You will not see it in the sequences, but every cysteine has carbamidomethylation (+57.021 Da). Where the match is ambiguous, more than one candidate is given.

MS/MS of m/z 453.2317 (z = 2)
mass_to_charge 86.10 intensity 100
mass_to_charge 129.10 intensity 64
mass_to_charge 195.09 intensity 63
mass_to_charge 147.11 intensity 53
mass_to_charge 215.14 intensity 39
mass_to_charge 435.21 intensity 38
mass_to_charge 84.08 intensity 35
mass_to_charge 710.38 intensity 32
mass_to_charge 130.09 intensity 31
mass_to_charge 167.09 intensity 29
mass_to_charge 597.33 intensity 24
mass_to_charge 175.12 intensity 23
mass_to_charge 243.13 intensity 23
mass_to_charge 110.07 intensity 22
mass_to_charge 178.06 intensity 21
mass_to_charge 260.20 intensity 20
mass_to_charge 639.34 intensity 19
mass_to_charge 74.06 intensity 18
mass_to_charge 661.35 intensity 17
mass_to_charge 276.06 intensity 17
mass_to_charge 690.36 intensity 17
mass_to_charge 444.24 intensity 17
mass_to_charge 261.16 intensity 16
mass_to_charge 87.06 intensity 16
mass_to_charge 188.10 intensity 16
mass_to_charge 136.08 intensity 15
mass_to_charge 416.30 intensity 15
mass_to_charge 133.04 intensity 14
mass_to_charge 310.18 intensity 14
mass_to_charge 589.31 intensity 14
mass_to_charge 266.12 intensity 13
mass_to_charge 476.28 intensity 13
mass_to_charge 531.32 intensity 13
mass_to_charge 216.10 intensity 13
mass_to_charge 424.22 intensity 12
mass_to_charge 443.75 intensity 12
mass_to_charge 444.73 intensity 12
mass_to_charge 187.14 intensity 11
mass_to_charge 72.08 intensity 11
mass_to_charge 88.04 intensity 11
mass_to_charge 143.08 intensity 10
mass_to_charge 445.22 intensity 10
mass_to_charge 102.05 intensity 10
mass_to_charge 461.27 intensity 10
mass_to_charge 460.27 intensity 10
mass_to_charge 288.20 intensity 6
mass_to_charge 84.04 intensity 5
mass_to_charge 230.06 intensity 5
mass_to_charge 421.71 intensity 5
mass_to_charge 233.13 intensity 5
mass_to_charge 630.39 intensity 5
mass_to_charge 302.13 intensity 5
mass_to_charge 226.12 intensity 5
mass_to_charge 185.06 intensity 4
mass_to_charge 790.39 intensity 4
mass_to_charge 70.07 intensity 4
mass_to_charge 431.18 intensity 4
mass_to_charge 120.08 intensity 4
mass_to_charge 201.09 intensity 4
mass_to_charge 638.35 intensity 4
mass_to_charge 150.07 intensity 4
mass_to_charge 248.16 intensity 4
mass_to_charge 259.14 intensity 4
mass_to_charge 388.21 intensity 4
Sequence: NTTEAELK (99%)
PTMs: none; Elemental formula: C37H64N10O16; Precursor mass error: -1.5 ppm; Intensity explained: 39%; Backbone bonds with an ion: 5 of 7; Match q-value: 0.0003; Observed mass: 904.449 Da; Stretches of unproven order: N1-T2, A5-E6
Ions assigned: y1+ at 147.11, y2+ at 260.20, y4+ at 460.27, y5+ at 589.31, y6+ at 690.36, b2+ at 216.10, y1-H2O+ at 129.10, y1-NH3+ at 130.09, a1+ at 87.06, a2+ at 188.10, internal-TEA at 302.13, internal-TEAE at 431.18, immonium T at 74.06, immonium E-H2O at 84.04, immonium K-NH3 at 84.08, immonium L/I at 86.10, immonium E at 102.05

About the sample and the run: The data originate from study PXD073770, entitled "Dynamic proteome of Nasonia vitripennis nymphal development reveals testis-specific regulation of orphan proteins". Sample from Nasonia vitripennis. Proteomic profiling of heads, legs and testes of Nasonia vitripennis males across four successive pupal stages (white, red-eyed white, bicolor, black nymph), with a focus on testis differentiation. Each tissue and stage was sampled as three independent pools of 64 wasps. The sample was digested using trypsin. Measured on Q Exactive HF.